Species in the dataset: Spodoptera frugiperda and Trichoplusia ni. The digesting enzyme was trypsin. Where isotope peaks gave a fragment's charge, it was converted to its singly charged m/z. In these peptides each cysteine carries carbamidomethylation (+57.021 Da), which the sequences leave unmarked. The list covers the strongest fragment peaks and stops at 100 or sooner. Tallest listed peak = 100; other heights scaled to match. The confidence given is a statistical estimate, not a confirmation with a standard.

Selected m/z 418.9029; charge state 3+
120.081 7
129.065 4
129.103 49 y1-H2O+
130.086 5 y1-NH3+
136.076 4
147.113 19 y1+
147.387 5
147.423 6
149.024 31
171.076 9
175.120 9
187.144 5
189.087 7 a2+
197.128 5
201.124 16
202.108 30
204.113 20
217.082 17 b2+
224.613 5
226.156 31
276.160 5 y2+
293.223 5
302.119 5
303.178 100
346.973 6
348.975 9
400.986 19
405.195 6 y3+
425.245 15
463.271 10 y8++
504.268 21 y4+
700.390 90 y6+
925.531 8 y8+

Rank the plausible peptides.
1. TDIPKPVVEEK [firm]

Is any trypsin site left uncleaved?
No.